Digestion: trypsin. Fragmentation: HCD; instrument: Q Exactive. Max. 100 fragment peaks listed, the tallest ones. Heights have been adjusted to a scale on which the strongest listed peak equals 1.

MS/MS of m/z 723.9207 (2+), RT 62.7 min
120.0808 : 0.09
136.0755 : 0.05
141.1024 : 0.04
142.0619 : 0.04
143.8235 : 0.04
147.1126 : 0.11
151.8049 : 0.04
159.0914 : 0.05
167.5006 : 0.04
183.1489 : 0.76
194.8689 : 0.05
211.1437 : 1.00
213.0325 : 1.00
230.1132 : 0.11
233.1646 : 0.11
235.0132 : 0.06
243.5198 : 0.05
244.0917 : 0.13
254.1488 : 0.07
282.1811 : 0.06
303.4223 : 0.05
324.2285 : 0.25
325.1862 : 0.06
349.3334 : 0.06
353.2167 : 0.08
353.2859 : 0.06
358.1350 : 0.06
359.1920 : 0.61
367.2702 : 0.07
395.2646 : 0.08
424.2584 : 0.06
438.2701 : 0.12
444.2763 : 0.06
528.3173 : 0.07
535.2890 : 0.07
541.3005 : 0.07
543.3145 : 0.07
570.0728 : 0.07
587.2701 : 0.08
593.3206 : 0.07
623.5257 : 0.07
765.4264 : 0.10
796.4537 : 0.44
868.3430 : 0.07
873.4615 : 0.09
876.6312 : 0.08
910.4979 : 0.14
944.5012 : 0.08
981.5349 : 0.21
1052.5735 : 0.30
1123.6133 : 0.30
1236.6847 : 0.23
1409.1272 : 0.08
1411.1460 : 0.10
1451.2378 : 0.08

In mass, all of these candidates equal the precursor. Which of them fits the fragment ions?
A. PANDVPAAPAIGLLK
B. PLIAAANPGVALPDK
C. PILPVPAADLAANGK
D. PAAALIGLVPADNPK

B, sequence PLIAAANPGVALPDK.

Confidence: high, 99%
Peak labels: y1 at 147.11, a2 at 183.15, b2 at 211.14, int. PGV at 254.15, int. ALP at 282.18, b3 at 324.23, int. PGVA at 325.19, y3 at 359.19, a4 at 367.27, b4 at 395.26, int. PGVAL at 438.27, y5 at 543.31, y8 at 796.45, y9 at 910.50, y10 at 981.53, y11 at 1052.57, y12 at 1123.61, y13 at 1236.68